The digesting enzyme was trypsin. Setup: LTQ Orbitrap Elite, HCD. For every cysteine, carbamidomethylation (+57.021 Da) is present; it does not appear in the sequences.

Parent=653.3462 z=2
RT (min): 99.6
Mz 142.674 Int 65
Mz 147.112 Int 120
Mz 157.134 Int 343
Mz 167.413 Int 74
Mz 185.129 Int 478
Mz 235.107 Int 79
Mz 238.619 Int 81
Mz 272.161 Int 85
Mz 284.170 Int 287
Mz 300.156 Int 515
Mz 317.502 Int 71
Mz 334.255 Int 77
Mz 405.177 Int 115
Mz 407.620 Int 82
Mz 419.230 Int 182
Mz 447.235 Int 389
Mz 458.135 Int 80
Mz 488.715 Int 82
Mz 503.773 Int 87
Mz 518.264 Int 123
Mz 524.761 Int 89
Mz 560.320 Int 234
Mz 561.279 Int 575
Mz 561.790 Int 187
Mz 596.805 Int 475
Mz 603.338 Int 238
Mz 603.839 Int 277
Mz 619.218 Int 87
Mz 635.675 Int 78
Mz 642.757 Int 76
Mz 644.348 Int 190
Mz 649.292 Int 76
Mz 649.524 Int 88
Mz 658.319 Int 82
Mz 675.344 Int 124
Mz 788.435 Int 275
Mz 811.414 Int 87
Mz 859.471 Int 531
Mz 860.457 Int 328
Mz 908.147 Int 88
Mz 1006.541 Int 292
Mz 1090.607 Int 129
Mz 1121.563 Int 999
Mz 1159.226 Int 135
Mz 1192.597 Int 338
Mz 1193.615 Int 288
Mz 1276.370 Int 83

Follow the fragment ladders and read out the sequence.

From precursor m/z 653.3462 and charge 2+, the neutral mass comes to 1304.678 Da.

Starting from water plus a proton (19.018), the y series reads from the C-terminus:
y1 147.112: +128.094 = K
y2 284.170: +137.058 = H
y3 447.235: +163.065 = Y
y4 560.320: +113.085 = L/I
y ion 788.435: +228.115 = possibly D + L/I, or E + V
y ion 1006.541: +218.106 = possibly A + F
y ion 1121.563: +115.022 = D
y ion 1192.597: +71.034 = A
From the end of the y ladder to the whole peptide (MH+): 113.09 = L/I

b ions in order from the N-terminus, measured from a proton (1.007):
b2 185.129: +184.122 = possibly A + L/I
b3 300.156: +115.027 = D
b5 518.264: +218.108 = possibly A + F
b ion 859.471: +341.207 = a gap that this step does not resolve
Gap from the last b ion to MH+ - H2O: 428.20 = a gap that this step does not resolve

These singly charged ions give only part of the sequence: LAD[218.108 Da][228.115 Da]LYHK. Read L as L or I.

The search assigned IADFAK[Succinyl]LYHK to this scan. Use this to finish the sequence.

218.108 = FA (calculated 218.106)
228.115 = K[Succinyl] (calculated 228.111)
The whole peptide comes to 1304.676 Da, against 1304.678 measured.

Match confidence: 0.99
Annotated peaks:
147.112	y1
284.170	y2
447.235	y3
560.320	y4
788.435	y5
1006.541	y7
503.773	y7^2
1121.563	y8
561.279	y8^2
1192.597	y9
596.805	y9^2
185.129	b2
300.156	b3
518.264	b5
859.471	b7
157.134	a2
272.161	a3
644.348	precursor-H2O^2
405.177	internal ADFA